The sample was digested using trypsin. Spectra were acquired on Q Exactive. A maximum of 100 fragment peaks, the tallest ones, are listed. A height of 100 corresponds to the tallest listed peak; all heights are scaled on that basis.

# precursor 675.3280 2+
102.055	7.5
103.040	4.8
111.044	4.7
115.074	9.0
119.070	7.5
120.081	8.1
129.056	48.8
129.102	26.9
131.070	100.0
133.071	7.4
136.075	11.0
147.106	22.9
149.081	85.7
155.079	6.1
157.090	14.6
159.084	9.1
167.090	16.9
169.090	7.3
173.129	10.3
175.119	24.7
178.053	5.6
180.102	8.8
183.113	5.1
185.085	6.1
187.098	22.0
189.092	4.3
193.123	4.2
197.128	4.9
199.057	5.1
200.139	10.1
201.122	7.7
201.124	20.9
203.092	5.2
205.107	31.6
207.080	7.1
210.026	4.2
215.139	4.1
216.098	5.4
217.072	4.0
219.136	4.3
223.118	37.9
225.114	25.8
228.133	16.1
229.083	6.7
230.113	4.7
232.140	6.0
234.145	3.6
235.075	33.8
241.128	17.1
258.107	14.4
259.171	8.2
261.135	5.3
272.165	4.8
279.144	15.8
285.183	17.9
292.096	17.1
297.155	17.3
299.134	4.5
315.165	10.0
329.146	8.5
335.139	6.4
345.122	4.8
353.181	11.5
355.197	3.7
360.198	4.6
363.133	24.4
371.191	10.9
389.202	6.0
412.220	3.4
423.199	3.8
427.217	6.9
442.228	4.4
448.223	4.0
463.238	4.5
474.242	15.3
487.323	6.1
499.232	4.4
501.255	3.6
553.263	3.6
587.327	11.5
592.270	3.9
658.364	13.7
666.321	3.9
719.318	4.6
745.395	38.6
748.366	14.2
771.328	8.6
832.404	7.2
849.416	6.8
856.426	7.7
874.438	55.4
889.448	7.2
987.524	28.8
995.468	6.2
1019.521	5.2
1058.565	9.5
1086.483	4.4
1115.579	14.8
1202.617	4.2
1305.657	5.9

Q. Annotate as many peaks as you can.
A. 102.055 imm E; 175.119 y1; 207.080 a2; 216.098 int SGA; 232.140 y2; 235.075 b2; 292.096 b3; 299.134 b4-CH4SO; 335.139 a4; 345.122 b4-H2O; 360.198 y3; 363.133 b4; 371.191 int GAIE; 412.220 b5-CH4SO; 474.242 y4; 587.327 y5; 658.364 y6; 666.321 precursor-H2O++; 745.395 y7; 856.426 y8-H2O; 874.438 y8; 987.524 y9; 1058.565 y10; 1115.579 y11; 1202.617 y12

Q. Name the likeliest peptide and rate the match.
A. M(+15.99)SGAIESAINQGR (confidence 99%)

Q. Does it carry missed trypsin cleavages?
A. Missed sites: 0.